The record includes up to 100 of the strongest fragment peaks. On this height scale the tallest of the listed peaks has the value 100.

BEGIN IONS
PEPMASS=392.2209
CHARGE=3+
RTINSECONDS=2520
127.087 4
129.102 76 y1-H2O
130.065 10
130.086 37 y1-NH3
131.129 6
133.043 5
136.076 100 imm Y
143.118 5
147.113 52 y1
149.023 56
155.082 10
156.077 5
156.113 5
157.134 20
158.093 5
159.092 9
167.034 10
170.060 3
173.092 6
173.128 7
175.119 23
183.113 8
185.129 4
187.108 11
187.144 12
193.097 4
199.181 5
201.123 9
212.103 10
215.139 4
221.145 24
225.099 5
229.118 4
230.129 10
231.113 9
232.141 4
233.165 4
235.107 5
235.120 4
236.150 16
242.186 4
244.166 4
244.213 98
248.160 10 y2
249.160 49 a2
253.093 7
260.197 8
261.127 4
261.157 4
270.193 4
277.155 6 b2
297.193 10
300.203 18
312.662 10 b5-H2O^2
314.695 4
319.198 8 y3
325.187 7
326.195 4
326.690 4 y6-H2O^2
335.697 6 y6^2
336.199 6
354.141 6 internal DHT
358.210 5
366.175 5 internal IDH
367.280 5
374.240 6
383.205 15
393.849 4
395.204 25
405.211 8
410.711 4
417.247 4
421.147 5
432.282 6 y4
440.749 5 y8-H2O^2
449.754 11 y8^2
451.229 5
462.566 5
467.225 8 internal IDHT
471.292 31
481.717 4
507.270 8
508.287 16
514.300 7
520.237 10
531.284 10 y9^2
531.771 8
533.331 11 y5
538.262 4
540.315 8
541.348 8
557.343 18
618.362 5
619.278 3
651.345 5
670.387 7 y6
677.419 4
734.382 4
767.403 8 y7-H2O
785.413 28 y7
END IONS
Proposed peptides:
1. IYIDHTLATK, probability 99%
Modified residues: none; Molecular formula: C54H87N13O16; Theoretical neutral mass: 1173.6394 Da; Explained intensity: 38%; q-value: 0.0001; Source protein: SPRY domain protein (EHI_161890, C4M6N2); Position in protein: 796-805; Precursor neutral mass: 1173.641 Da

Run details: organism=Entamoeba histolytica HM-1:IMSS. Sample conditions: strain: HM-1:IMSS; material: trophozoites; genotype: HA-EhRacM overexpression; treatment: DSP crosslinking; medium: BIS medium; extract: anti-HA co-immunoprecipitation eluate. Cleaved with trypsin. The mass spectrometer was Orbitrap Fusion Lumos.